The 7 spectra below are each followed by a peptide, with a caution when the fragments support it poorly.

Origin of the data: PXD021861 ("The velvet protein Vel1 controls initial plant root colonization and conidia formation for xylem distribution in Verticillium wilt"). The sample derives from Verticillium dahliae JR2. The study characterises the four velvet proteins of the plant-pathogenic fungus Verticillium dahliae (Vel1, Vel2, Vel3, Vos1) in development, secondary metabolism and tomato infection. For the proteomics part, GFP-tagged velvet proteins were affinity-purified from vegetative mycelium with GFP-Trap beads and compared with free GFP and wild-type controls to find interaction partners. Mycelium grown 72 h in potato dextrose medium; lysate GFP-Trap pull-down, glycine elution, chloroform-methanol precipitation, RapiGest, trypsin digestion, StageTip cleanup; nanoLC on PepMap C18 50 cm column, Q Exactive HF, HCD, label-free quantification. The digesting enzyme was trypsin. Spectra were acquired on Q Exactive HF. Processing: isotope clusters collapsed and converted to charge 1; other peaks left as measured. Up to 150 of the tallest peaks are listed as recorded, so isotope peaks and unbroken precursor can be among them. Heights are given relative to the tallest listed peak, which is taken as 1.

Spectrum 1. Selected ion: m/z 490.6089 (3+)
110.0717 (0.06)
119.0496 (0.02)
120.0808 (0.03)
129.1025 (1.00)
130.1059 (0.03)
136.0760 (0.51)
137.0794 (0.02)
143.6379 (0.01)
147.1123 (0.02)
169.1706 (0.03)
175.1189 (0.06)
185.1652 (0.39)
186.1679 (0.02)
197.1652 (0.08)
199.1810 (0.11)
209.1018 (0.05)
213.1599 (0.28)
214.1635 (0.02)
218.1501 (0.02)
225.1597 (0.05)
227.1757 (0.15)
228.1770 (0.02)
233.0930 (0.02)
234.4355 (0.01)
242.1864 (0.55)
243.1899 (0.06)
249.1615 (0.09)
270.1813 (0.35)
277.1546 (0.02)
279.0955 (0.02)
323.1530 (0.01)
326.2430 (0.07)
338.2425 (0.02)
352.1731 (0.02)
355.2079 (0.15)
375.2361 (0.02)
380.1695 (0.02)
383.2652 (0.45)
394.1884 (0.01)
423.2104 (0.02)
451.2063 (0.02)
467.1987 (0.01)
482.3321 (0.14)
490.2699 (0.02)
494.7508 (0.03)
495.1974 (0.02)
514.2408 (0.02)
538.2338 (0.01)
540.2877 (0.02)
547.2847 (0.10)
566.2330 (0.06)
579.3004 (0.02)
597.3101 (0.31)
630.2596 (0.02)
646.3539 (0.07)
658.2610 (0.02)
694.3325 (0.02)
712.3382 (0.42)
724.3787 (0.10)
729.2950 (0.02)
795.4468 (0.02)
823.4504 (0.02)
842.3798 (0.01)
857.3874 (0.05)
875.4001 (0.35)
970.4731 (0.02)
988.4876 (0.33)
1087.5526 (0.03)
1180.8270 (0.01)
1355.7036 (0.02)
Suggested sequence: [+57.0215]-VLLVLYDGGQHAK (prob. 70%)
Peak assignments: y1 147.1123, y2 218.1501, y3 355.2079, y5 540.2877, y6 597.3101, y7 712.3382, y8 875.4001, y9 988.4876, y9++ 494.7508, y10 1087.5526, b2 270.1813, b3 383.2652, b4 482.3321, y7-H2O 694.3325, y8-H2O 857.3874, y9-H2O 970.4731, a1 129.1025, a2 242.1864, LV-CO internal 185.1652, LL-CO internal 199.1810, HA internal 209.1018, LV internal 213.1599, LL internal 227.1757, LY-CO internal 249.1615, LY internal 277.1546, YD internal 279.0955, LLV internal 326.2430, GGQH internal 380.1695, immonium H 110.0717, immonium Y 136.0760, a1 isotope 130.1059, immonium Y isotope 137.0794, LV-CO internal isotope 186.1679, LV internal isotope 214.1635, LL internal isotope 228.1770, a2 isotope 243.1899

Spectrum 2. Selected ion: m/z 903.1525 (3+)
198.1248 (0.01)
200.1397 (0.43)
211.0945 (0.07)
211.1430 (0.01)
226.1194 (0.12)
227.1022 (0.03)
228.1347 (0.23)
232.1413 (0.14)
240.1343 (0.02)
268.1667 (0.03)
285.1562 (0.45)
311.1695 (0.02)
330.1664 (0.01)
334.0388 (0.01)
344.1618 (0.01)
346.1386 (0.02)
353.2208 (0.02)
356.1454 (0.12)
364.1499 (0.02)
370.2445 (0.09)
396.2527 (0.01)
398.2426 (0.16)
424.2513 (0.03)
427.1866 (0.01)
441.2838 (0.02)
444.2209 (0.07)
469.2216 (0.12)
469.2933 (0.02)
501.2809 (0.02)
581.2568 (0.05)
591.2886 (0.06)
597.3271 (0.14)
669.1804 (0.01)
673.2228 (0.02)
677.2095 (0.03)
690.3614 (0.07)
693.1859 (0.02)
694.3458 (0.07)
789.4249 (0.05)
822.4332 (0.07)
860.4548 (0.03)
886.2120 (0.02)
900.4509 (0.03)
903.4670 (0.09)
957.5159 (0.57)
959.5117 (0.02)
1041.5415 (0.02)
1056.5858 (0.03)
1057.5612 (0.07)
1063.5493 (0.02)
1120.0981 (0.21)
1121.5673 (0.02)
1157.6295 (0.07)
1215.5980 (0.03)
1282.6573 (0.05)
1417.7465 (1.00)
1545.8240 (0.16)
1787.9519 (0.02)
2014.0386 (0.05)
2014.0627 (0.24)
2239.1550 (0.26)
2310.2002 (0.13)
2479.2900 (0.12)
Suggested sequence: [+57.0215]-GLGLAPQPEELKPYTVPAVVFPDGR (prob. 75%)
Peak assignments: y2 232.1413, y4 444.2209, y5 591.2886, y6 690.3614, y7 789.4249, y8 860.4548, y9 957.5159, y10 1056.5858, y11 1157.6295, y13 1417.7465, y14 1545.8240, y16 1787.9519, y18 2014.0627, y20 2239.1550, y20++ 1120.0981, y21 2310.2002, b2 228.1347, b3 285.1562, b4 398.2426, a2 200.1397, a4 370.2445, PQ-CO internal 198.1248, PQ internal 226.1194, PE internal 227.1022, VPA internal 268.1667, PEE internal 356.1454, PQPEE internal 581.2568, PEELK internal 597.3271, PQPEEL internal 694.3458

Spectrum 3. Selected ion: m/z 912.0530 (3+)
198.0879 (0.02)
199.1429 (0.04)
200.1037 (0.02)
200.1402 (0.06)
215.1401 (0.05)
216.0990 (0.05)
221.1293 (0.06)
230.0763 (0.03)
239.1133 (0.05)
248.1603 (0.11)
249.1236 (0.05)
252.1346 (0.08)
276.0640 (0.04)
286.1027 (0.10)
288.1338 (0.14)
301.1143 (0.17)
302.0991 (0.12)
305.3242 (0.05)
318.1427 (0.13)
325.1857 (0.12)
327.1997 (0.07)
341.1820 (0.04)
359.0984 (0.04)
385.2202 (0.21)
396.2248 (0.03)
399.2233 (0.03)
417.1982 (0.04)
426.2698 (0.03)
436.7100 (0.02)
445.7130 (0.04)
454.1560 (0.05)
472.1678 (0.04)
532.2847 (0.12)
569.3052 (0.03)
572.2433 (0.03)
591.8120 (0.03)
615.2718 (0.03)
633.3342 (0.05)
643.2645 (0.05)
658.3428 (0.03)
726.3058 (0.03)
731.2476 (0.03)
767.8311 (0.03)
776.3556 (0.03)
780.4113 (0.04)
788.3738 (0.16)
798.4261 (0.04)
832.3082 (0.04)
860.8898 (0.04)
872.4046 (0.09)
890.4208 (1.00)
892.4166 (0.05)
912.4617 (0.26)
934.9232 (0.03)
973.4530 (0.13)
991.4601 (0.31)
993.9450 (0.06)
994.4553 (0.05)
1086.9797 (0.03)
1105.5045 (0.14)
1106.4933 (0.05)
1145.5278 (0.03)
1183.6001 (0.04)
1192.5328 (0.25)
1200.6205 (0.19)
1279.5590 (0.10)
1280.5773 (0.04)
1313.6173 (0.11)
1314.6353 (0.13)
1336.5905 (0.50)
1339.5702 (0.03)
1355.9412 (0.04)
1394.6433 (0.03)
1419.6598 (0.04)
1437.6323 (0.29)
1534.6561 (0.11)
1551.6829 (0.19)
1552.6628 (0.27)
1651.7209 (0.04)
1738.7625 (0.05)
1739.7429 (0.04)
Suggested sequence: ANDC[+57.0215]TWTFSVN[+0.9840]TGSSNTPC[+57.0215]TFHTK (prob. 95%)
Explained intensity: 62%
Peak assignments: y2 248.1603, y3 385.2202, y4 532.2847, y5 633.3342, y7 890.4208, y7++ 445.7130, y8 991.4601, y9 1105.5045, y10 1192.5328, y11 1279.5590, y12 1336.5905, y13 1437.6323, y14 1552.6628, y15 1651.7209, y16 1738.7625, y18++ 993.9450, y19++ 1086.9797, b3 301.1143, y7-H2O 872.4046, y7-H2O++ 436.7100, y8-H2O 973.4530, y14-H2O 1534.6561, y14-H2O++ 767.8311, y16-H2O++ 860.8898, b6-NH3 731.2476, NT-H2O internal 198.0879, NT internal 216.0990, TF-CO internal 221.1293, ND internal 230.0763, HT internal 239.1133, TF internal 249.1236, DC[+57.0215] internal 276.0640, TW internal 288.1338, PC[+57.0215]TFH internal 643.2645, y18++ isotope 994.4553

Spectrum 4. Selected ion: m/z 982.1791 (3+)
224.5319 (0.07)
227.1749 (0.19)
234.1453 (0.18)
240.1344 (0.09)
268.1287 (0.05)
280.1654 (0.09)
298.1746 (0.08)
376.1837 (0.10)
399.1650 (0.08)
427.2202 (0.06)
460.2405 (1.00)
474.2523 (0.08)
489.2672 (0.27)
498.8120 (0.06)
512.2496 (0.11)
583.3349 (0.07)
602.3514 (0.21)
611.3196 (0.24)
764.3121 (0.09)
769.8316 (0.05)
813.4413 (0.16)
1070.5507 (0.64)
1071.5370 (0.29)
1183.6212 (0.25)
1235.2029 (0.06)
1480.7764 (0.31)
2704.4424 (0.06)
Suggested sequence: IIFDILN[+0.9840]GEYADVPTVLPDWLVPESK (prob. 85%)
Explained intensity: 79%
Peak assignments: y2 234.1453, y4 460.2405, y9 1070.5507, y10 1183.6212, y13 1480.7764, b2 227.1749, b4 489.2672, b5 602.3514, b7-NH3 813.4413, VPT-H2O internal 280.1654, VPT internal 298.1746, IFD internal 376.1837, PDW internal 399.1650, LPDW internal 512.2496, PDWLV internal 611.3196

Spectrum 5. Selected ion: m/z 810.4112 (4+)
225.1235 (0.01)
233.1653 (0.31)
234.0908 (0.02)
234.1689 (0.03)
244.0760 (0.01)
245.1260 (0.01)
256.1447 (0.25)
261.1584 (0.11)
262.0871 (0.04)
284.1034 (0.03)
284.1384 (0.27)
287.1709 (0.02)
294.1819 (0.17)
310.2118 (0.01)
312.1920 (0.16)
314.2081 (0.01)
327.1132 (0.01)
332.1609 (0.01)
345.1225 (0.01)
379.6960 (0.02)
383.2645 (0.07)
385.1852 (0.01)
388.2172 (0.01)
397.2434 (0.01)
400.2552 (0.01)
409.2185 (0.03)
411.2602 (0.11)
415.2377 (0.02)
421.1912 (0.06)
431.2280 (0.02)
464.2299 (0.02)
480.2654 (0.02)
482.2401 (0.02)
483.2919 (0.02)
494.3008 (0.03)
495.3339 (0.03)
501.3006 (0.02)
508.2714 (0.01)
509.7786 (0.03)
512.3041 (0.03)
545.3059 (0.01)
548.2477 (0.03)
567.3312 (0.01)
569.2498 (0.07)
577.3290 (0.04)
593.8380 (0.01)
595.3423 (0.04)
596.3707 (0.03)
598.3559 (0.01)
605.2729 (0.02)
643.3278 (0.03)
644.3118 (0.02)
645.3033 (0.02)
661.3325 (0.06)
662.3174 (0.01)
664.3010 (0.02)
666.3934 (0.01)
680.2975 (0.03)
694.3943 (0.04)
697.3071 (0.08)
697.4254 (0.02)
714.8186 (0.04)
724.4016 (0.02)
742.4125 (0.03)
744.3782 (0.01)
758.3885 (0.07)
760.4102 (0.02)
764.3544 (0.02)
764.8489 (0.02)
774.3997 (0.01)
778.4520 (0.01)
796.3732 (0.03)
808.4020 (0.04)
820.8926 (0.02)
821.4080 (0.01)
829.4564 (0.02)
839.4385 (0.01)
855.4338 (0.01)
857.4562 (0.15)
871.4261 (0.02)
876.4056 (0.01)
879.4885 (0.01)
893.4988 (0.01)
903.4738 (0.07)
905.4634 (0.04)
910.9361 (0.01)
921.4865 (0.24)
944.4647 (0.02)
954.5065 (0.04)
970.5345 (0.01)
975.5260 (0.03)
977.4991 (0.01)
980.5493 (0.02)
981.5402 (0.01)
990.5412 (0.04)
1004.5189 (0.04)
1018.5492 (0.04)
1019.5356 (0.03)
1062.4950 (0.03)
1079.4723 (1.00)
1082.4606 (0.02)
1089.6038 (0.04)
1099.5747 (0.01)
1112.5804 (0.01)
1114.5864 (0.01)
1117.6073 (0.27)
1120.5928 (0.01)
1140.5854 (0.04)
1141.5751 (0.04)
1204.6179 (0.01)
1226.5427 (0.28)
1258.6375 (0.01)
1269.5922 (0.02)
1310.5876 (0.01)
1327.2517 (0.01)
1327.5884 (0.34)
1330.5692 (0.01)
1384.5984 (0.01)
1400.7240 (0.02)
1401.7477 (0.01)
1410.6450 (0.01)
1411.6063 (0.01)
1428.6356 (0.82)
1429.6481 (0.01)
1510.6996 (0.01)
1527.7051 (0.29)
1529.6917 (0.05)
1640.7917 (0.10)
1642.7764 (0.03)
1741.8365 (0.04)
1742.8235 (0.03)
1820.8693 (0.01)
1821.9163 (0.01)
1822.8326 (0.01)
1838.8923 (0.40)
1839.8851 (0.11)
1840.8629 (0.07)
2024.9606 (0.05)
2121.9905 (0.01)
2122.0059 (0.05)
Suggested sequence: none found

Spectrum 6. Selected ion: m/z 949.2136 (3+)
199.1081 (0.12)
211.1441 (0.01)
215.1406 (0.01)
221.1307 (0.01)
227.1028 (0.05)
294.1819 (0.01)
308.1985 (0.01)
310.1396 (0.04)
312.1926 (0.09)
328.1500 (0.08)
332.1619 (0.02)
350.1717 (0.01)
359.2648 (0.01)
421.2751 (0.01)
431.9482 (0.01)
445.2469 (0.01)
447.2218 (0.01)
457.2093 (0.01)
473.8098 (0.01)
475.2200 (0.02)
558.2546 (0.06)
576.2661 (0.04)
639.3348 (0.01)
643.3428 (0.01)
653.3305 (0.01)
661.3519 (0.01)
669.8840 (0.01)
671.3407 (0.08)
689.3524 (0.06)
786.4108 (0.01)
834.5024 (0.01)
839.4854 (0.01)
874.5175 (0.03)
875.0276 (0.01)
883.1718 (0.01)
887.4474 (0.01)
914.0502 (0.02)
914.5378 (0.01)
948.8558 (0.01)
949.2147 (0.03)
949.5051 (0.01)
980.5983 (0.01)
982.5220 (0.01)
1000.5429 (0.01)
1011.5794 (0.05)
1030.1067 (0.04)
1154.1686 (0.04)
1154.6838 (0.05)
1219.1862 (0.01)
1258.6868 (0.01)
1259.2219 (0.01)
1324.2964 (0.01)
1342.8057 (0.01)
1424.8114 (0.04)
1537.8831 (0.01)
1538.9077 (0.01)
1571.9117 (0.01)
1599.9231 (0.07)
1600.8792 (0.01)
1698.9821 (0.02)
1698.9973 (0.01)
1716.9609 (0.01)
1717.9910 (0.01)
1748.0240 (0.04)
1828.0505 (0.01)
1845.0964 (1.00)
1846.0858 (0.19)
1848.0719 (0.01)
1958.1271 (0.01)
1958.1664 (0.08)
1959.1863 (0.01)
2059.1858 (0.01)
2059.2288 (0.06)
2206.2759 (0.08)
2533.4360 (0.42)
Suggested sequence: TPIPETFTLPPILSGRIPGPSGLGSLVK selected as M+1 (prob. 90%)
Explained intensity: 80%
Peak assignments: y3 359.2648, y10 914.5378, y11 1011.5794, y15 1424.8114, y16 1537.8831, y18 1748.0240, y18++ 874.5175, y19 1845.0964, y20 1958.1664, y21 2059.2288, y21++ 1030.1067, y22 2206.2759, y23++ 1154.1686, y25 2533.4360, b2 199.1081, b3 312.1926, b6 639.3348, b7 786.4108, b8 887.4474, b9 1000.5429, y4-NH3++ 215.1406, y9-H2O 839.4854, y19-NH3 1828.0505, y19-H2O++ 914.0502, y25-NH3++ 1258.6868, b3-H2O 294.1819, b9-H2O 982.5220, PI internal 211.1441, PE internal 227.1028, PET-H2O internal 310.1396, PET internal 328.1500, TFT internal 350.1717, PETF internal 475.2200, PETFT internal 576.2661, y19 isotope 1846.0858, y20 isotope 1959.1863

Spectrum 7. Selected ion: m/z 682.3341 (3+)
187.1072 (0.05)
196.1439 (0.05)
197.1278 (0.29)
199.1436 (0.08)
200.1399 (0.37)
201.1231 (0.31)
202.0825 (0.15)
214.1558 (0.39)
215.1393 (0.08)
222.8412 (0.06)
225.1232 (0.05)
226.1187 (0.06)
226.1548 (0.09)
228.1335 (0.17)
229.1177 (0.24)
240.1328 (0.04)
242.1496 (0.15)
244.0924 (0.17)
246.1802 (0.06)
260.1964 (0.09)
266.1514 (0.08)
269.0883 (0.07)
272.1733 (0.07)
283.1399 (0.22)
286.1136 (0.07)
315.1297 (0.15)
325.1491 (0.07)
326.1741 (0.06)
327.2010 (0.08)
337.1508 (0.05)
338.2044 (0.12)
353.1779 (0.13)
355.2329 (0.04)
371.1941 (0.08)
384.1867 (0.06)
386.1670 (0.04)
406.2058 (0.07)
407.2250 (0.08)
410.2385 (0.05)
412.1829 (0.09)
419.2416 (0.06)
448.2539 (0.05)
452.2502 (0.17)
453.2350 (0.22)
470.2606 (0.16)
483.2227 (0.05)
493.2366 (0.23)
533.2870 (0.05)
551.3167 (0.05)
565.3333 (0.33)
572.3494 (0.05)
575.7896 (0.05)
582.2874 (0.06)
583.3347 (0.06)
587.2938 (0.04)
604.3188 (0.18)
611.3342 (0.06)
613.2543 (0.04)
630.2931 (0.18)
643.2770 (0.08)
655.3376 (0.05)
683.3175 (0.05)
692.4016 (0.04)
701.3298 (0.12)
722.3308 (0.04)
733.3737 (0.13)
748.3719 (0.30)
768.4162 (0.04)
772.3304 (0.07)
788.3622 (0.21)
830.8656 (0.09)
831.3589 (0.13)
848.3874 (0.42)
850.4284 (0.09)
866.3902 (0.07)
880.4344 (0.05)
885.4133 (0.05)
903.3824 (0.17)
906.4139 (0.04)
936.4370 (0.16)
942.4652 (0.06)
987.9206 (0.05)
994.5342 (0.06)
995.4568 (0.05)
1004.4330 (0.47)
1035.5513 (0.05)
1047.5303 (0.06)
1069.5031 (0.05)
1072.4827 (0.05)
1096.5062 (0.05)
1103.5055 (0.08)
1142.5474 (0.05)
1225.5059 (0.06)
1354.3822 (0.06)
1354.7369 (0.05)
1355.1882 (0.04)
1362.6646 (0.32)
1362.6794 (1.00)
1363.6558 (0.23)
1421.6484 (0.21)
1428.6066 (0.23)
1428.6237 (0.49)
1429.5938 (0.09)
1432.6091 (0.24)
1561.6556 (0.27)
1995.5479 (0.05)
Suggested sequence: GNNIPKPVETFDEANFPR (prob. 90%)
Explained intensity: 11%
Peak assignments: y2 272.1733, y3 419.2416, y4 533.2870, y5 604.3188, y6 733.3737, y7 848.3874, y8 995.4568, y9 1096.5062, y12 1421.6484, b3 286.1136, y5-NH3 587.2938, y7-NH3 831.3589, b3-NH3 269.0883